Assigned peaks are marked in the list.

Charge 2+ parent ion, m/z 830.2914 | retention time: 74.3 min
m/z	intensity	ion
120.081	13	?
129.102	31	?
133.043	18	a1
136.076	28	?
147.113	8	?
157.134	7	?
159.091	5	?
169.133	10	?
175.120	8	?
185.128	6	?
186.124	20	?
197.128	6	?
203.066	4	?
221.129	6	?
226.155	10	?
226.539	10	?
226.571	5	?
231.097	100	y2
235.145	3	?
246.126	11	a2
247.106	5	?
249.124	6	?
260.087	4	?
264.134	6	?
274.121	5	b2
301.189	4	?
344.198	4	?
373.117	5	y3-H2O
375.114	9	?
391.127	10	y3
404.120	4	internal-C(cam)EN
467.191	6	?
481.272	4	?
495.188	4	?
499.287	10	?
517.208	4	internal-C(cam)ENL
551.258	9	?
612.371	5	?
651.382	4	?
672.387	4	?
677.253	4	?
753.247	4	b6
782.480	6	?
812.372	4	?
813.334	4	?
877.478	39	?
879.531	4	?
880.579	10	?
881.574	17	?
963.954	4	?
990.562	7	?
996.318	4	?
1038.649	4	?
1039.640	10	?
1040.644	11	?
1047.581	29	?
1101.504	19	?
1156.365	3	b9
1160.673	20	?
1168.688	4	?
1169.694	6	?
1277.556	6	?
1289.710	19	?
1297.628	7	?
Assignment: C(cam)IGC(cam)MMC(cam)ENLC(cam)PD, 75%; or something unlisted, 25%

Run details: The sample comes from Fervidobacterium pennivorans DSM 9078. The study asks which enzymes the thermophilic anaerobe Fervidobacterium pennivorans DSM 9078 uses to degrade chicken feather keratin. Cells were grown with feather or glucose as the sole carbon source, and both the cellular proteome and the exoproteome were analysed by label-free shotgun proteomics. Sample details: strain: DSM 9078; genome: CP003260. Enzymatic digestion was performed using trypsin. Data were collected on Orbitrap Exploris 480.